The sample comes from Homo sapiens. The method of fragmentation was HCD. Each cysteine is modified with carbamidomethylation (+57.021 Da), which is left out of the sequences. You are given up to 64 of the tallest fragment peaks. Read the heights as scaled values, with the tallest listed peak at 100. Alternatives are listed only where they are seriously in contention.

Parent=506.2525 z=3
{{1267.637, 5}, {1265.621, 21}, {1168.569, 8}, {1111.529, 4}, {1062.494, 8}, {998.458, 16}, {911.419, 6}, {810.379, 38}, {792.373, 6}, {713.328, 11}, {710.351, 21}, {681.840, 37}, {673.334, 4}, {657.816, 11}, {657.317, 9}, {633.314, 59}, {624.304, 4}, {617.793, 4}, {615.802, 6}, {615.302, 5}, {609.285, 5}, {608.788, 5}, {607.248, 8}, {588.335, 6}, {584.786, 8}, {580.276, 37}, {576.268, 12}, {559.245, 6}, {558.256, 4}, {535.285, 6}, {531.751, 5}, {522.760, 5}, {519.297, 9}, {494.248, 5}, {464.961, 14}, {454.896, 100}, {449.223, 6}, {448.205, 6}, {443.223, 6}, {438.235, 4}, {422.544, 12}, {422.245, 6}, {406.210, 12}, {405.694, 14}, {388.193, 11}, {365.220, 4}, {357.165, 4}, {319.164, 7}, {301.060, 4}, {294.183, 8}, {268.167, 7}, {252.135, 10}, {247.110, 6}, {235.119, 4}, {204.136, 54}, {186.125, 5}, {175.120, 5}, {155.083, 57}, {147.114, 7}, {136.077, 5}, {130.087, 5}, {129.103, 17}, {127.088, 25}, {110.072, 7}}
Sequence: PGPPGLSTPHQEDGK
How sure: 0.99
PTMs: none; Formula: C65H101N19O23; Calculated monoisotopic mass: 1515.7318 Da; Explained intensity: 79%; Neutral mass: 1515.736 Da; Order taken from the database: none
Assignments:
* 110.072 = imm(H)
* 127.088 = a2
* 129.103 = y1-H2O
* 130.087 = y1-NH3
* 147.114 = y1
* 155.083 = b2
* 186.125 = y2-H2O
* 204.136 = y2
* 235.119 = int PH
* 252.135 = b3
* 268.167 = int PGL
* 319.164 = y3
* 357.165 = y6²⁺
* 365.220 = int PPGL
* 405.694 = y7²⁺
* 406.210 = b5
* 422.544 = y12³⁺
* 448.205 = y4
* 454.896 = y13³⁺
* 519.297 = b6
* 535.285 = b11²⁺
* 558.256 = y5-H2O
* 559.245 = y5-NH3
* 576.268 = y5
* 584.786 = y11²⁺
* 607.248 = int PHQED
* 624.304 = y12-H2O²⁺
* 633.314 = y12²⁺
* 657.317 = b13²⁺
* 657.816 = b13²⁺ isotope
* 673.334 = y13-NH3²⁺
* 681.840 = y13²⁺
* 710.351 = y14²⁺
* 713.328 = y6
* 792.373 = y7-H2O
* 810.379 = y7
* 911.419 = y8
* 998.458 = y9
* 1168.569 = y11
* 1265.621 = y12